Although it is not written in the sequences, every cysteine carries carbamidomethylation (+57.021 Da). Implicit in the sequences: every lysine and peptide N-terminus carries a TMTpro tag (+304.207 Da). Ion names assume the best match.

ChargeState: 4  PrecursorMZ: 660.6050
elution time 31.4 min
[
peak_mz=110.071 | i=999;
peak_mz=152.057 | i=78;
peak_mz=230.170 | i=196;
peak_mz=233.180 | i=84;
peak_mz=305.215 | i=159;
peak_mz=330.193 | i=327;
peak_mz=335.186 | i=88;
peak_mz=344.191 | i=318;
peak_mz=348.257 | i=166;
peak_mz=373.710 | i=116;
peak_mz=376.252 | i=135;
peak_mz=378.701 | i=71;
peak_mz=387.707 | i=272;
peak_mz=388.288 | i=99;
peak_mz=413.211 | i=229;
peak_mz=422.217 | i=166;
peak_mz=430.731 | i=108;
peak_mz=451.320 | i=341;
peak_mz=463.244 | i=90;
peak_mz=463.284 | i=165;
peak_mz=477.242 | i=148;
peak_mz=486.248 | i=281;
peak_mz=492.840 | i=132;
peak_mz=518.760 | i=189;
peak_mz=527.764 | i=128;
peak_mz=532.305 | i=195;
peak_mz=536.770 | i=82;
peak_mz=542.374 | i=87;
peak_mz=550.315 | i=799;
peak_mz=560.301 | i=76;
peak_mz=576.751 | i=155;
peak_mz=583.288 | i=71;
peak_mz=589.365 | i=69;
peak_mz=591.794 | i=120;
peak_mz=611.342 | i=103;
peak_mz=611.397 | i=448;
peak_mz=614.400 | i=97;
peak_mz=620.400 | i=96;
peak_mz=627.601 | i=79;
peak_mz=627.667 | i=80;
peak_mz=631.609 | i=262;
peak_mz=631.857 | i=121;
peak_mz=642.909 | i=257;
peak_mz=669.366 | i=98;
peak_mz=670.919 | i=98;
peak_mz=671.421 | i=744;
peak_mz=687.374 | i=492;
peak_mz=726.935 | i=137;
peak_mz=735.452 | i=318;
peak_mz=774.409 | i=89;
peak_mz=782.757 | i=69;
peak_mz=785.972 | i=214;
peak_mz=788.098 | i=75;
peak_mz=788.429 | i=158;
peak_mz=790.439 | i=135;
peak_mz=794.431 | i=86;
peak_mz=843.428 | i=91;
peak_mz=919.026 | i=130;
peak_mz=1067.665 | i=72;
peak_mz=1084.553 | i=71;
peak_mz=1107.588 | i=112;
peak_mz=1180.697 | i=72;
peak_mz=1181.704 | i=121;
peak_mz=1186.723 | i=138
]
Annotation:
451.320 → y_1+ +K
492.840 → y_3++ +TK
542.374 → y_4++ +V
614.400 → y_6++ +GS
642.909 → y_7++ +G
671.421 → y_8++ +G
735.452 → y_9++ +Q
785.972 → y_10++ +T
376.252 → b_1+ +A
463.284 → b_2+ +S
550.315 → b_3+ +S
687.374 → b_4+ +H
344.191 → b_4++
774.409 → b_5+ +S
387.707 → b_5++
726.935 → y_9-NH3++
532.305 → b_3-H2O+
669.366 → b_4-H2O+
335.186 → b_4-H2O++
378.701 → b_5-H2O++
843.428 → b_6-H3PO4+
422.217 → b_6-H3PO4++
486.248 → b_7-H3PO4++
536.770 → b_8-H3PO4++
576.751 → b_8-H2O++
348.257 → a_1+
110.071 → immonium H
305.215 → tag ion
Call: ASSHSS[+79.9663]QTQGGGSVTKK
Confidence: almost certain, 98%
Lower-ranked matches: none close
Monoisotopic mass: 2638.3897 Da | Error: +0.4 ppm | Intensity explained: 61% | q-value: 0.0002 | Source protein: Prelamin-A/C (LMNA, P02545) | Taxon: Homo sapiens | Measured neutral mass: 2638.391 Da

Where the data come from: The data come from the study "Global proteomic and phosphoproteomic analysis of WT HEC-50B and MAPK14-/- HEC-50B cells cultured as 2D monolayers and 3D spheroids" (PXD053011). Organism of origin: Homo sapiens. Conditions of this sample: strain: HEC-50B; material: cells; time: 12 days culture; extract: phosphopeptides (Fe-NTA enrichment); mixed conditions: wild type and MAPK14 knockout, 2D monolayer and 3D spheroid; fraction: 1. The sample was digested using trypsin. Measured on Orbitrap Exploris 480 (HCD).